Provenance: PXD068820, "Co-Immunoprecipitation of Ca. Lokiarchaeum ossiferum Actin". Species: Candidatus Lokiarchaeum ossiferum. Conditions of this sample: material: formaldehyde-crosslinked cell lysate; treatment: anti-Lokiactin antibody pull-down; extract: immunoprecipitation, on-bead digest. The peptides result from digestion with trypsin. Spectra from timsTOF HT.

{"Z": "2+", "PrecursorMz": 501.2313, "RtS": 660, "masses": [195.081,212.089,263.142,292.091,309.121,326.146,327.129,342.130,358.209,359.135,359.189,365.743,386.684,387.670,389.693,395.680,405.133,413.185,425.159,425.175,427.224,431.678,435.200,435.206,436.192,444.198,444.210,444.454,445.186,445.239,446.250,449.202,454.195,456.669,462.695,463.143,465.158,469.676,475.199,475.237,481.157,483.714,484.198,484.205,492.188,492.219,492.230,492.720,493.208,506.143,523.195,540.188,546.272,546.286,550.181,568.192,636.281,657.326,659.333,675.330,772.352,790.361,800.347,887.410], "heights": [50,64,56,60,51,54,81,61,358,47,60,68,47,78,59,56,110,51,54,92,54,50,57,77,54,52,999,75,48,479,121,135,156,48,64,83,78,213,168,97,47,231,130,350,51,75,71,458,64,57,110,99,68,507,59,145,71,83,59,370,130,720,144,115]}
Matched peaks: b3-H2O+ at 309.121, b3+ at 327.129, int(PDE) at 342.130, y4+ at 358.209, y8++ at 395.680, y5-H2O+ at 427.224, y9-H2O++ at 435.206, y9++ at 444.210, y5+ at 445.239, prec-H2O++ at 492.230, prec-NH3++ at 492.720, b5-NH3+ at 540.188, y6+ at 546.286, y7-H2O+ at 657.326, y7+ at 675.330, y8-H2O+ at 772.352, y8+ at 790.361, y9+ at 887.410
ID: NPDETSPGGK, 0.99
Mods: none
Monoisotopic mass: 1000.4462 Da
Intensity explained: 54%
Cleavages seen: 6 of 9
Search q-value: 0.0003
From protein: Uncharacterized protein (NEF87_002070, A0ABY6HQW4)
Location: 166-175